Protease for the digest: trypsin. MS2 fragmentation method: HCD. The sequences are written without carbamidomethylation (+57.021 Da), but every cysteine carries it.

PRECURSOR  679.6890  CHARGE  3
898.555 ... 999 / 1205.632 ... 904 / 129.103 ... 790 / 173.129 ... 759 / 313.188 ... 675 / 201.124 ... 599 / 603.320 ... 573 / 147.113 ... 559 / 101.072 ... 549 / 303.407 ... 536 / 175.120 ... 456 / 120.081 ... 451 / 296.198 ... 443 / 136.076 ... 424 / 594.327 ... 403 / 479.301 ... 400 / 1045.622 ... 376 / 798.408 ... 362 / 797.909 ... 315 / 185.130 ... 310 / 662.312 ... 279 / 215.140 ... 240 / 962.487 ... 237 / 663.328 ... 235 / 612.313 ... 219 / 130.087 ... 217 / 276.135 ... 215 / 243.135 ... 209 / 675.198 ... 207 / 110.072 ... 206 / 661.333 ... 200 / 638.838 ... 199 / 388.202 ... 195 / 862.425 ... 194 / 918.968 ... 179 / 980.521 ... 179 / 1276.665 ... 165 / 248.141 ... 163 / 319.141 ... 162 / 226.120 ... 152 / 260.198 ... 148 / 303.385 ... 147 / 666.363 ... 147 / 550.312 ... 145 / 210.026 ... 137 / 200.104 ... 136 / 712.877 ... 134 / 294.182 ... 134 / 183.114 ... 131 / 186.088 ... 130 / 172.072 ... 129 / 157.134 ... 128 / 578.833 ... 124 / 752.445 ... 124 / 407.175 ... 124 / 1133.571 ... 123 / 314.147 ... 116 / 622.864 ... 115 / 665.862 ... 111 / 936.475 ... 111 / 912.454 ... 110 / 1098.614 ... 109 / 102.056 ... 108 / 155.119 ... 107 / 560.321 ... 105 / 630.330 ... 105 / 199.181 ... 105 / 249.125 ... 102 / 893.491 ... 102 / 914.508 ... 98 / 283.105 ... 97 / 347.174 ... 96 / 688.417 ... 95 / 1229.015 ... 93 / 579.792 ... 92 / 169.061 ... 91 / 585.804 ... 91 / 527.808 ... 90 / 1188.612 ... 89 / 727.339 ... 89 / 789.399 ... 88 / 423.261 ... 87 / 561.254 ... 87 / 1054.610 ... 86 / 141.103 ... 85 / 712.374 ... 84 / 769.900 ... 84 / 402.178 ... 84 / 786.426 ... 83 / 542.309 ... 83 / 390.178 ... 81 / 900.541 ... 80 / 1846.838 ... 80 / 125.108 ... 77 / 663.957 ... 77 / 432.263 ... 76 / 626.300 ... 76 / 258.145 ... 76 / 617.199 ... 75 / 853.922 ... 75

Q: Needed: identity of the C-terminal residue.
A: K, that is, lysine.

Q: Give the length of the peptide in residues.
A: Residues: 19.

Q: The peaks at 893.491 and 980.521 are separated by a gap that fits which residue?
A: Gap: 87.030 | Match: serine (S) | Residue mass: 87.032

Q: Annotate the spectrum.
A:
y1: 147.113
y2: 294.182
y4: 479.301
y5: 594.327
y8: 893.491
y9: 980.521
y11: 1205.632
y11²⁺: 603.320
y12: 1276.665
y12²⁺: 638.838
y13²⁺: 712.374
y15²⁺: 797.909
y16²⁺: 862.425
y17²⁺: 918.968
y18²⁺: 962.487
b2: 201.124
y1-H2O: 129.103
y1-NH3: 130.087
y11-NH3: 1188.612
y12-NH3²⁺: 630.330
y15-NH3²⁺: 789.399
y16-NH3²⁺: 853.922
b2-H2O: 183.114
b3-H2O: 296.198
b9-NH3: 912.454
a2: 173.129
internal-GNF: 319.141
internal-GNFA: 390.178
internal-PQSGNK: 612.313
imm. Q: 101.072
imm. E: 102.056
imm. F: 120.081
y13²⁺ isotope: 712.877
y15²⁺ isotope: 798.408

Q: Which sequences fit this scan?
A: LSLEGNFAPQSGNKN[+0.9840]GKFK
Match probability: 0.98

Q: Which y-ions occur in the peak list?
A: y1, y2, y4, y5, y8, y9, y11, y12, y13, y15, y16, y17 and y18.

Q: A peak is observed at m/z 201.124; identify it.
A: Identity of m/z 201.124: b2 - the first 2 residues (LS), charge 1+.

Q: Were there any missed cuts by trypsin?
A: The count is 2, after K14 and K17.